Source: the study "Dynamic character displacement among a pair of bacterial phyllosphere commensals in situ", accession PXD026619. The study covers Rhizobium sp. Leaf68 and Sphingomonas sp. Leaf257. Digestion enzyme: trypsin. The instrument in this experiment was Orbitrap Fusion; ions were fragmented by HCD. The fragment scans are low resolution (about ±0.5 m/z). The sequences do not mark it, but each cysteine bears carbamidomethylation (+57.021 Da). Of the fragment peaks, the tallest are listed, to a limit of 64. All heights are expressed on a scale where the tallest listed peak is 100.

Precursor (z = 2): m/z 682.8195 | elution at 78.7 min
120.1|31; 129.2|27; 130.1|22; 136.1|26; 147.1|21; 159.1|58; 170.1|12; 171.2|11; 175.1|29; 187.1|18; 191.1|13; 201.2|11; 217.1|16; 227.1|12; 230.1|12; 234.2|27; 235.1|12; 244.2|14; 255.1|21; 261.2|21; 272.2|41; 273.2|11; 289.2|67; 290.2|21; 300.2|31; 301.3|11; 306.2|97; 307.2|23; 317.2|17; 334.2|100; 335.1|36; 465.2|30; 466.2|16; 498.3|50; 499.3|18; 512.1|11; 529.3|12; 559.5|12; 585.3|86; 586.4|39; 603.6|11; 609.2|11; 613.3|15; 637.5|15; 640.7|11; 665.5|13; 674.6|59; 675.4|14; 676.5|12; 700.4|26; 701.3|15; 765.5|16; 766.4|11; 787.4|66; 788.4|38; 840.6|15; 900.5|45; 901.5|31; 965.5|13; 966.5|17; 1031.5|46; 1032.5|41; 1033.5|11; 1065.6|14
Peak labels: imm. F (120.1); y1 (175.1); a2 (306.2); b2 (334.2); b3 (465.2); y4 (498.3); y4+i (499.3); y5 (585.3); y5+i (586.4); b5 (665.5); y6 (700.4); y6+i (701.3); y7 (787.4); y7+i (788.4); y8 (900.5); y8+i (901.5); y9 (1031.5)
Assignment: WFMLSDSPPER
Reliability: 98%
Calculated mass: 1363.6231 Da
Precursor mass error: +1.0 ppm
Bonds covered: 7 of 10